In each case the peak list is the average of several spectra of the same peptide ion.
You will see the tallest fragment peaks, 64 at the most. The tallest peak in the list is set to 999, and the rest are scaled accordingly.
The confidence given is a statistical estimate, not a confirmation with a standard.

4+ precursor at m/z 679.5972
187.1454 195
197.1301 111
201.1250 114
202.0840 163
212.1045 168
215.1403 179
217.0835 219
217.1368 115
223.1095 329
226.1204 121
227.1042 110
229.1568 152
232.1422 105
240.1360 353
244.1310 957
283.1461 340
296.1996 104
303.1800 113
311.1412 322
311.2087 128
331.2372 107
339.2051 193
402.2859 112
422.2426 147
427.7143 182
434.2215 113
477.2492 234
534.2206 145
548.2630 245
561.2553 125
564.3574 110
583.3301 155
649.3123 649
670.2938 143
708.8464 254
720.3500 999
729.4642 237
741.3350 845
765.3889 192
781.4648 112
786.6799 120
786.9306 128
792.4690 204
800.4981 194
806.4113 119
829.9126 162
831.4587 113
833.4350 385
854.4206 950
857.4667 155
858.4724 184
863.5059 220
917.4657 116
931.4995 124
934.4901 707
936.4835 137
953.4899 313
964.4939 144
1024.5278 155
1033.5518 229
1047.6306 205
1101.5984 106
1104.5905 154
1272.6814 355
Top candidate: FHANEAAIVAQAGYPAAVTIATNMAGR, probability 0.99
Modifications: none
Elemental formula: C119H187N35O36S
Monoisotopic mass: 2714.3599 Da
Bonds covered: 16 of 26
Protein match: Protein translocase subunit SecA (secA, P10408)
Residues: 483-509
Protein's organism: Escherichia coli
Residues whose order the peaks leave open: F1-A6, Q11-Y14, P15-A16, G26-R27
Fragment ions:
- y2, 232.1422
- y3, 303.1800
- y4, 434.2215
- y5, 548.2630
- y6, 649.3123
- y7, 720.3500
- y8, 833.4350
- y9, 934.4901
- y10, 1033.5518
- y11, 1104.5905
- y13, 1272.6814
- b6, 670.2938
- b7, 741.3350
- b8, 854.4206
- b8++, 427.7143
- b9, 953.4899
- b9++, 477.2492
- b10, 1024.5278
- b16++, 806.4113
- y9-NH3, 917.4657
- TI-CO internal, 187.1454
- TI-H2O internal, 197.1301
- VT internal, 201.1250
- TI internal, 215.1403
- PAA internal, 240.1360
- PAAV internal, 339.2051

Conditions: Sampled organism(s): Escherichia coli. MS2 fragmentation method: HCD.